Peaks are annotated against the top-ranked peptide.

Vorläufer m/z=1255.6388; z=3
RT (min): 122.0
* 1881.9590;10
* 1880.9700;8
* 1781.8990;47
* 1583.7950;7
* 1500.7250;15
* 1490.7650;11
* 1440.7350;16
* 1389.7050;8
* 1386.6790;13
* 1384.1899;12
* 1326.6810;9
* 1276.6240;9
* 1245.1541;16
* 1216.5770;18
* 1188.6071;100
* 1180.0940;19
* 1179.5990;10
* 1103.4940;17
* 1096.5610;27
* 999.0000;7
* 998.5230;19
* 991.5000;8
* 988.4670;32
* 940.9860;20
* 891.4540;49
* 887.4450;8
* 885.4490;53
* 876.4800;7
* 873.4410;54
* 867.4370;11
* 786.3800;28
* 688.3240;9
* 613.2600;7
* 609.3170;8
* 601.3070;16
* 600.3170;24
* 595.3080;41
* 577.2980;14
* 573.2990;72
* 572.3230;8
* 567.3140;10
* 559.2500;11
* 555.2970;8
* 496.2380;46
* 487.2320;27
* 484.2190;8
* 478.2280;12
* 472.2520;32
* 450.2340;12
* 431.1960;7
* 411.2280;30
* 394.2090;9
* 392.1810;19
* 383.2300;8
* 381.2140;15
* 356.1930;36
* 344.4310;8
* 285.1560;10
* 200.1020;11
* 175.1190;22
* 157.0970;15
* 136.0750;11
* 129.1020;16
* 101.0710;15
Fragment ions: 175.12 is y1 +R, 472.25 is y4 +PAE, 573.30 is y5 +T, 688.32 is y6 +D, 873.44 is y8 +GK, 988.47 is y9 +D, 1103.49 is y10 +D, 1216.58 is y11 +L, 1386.68 is y13 +GI, 1500.73 is y14 +N, 1781.90 is y17 +PAI, 891.45 is y17++, 1880.97 is y18 +V, 940.99 is y18++, 1096.56 is y21++ +PVD, 1188.61 is y23++ +PS, 1245.15 is y24++ +L, 1326.68 is y25++ +Y, 1384.19 is y26++ +D, 1440.74 is y27++ +I, 157.10 is b2 +GV, 285.16 is b3 +Q, 356.19 is b4 +A, 487.23 is b5 +M, 600.32 is b6 +L, 786.38 is b8 +DA, 885.45 is b9 +V, 998.52 is b10 +I, 1276.62 is b12 +DY, 1389.71 is b13 +L, 1179.60 is y23-H2O++, 1180.09 is y23-NH3++, 867.44 is b9-H2O, 129.10 is a2, 572.32 is a6, 200.10 is int QA, 381.21 is int PSPV, 392.18 is int IDY, 431.20 is int AMLD, 496.24 is int PSPVD, 595.31 is int PSPVDV, 101.07 is imm. Q, 136.08 is imm. Y, 1881.96 is y18 isotope
First choice: GVQAMLDAVIDYLPSPVDVPAINGILDDGKDTPAER
Match confidence: high
PTMs: none; Elemental formula: C165H266N42O56S; Monoisotopic mass: 3763.8979 Da; Protein match: Elongation factor G (fusA, P0A6N0); Protein positions: 274-309

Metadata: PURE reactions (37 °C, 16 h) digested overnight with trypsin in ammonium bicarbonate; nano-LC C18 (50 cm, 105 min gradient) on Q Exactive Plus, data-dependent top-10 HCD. Sample details: material: cell-free expression reaction (PURE system); time: 16 h at 37 °C; extract: tryptic digest. The digestion used trypsin.